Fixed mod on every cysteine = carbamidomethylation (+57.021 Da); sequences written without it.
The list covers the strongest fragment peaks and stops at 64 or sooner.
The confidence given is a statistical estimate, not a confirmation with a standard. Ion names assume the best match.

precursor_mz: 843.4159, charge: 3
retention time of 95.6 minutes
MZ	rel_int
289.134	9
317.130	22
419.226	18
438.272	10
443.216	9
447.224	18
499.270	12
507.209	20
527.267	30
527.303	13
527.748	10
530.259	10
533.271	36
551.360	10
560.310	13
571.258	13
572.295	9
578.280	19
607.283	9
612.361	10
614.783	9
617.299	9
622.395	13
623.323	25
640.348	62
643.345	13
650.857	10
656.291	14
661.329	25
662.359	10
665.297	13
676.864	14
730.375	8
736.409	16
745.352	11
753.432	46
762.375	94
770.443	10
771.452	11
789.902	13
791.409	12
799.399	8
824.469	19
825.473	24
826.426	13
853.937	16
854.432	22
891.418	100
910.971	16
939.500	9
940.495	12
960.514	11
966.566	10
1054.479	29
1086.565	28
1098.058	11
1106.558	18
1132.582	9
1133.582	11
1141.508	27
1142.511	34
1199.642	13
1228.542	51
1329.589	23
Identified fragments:
- 289.134: a3
- 317.130: b3
- 419.226: y4
- 438.272: NPLL internal
- 447.224: LADF internal
- 499.270: a5
- 527.267: b5
- 527.748: y9^2
- 533.271: y5
- 571.258: y10^2
- 614.783: y11^2
- 623.323: b6-17
- 640.348: b6
- 656.291: y12-18^2
- 661.329: y6
- 665.297: y12^2
- 736.409: b7-17
- 745.352: y7-17
- 753.432: b7
- 762.375: y7
- 824.469: b8
- 891.418: y8
- 939.500: b9
- 1054.479: y9
- 1086.565: b10
- 1098.058: y20-17^2
- 1106.558: y20^2
- 1141.508: y10
- 1142.511: y10 M+1
- 1199.642: b11
- 1228.542: y11
- 1329.589: y12
Shortlist:
1) MANPLLLADFLTSSYETQNNASK 0.99
Elemental formula: C110H174N28O38S
Theoretical neutral mass: 2527.2265 Da
Error: -0.2 ppm
Intensity explained: 68%
Bond coverage: 16 of 22
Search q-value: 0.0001
Observed mass: 2527.226 Da
Residues the ladder does not order: M1-N3, P4-L5, N20-K23

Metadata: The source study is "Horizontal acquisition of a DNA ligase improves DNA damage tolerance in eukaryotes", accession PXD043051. Organism of origin: Adineta vaga. Bdelloid rotifer Adineta vaga was exposed to X-ray radiation and its soluble proteome was compared with non-irradiated animals at several times after irradiation. The aim was to find proteins induced by ionizing radiation, such as a horizontally acquired DNA ligase. Proteins were digested with trypsin. The experiment used timsTOF Pro as its mass spectrometer.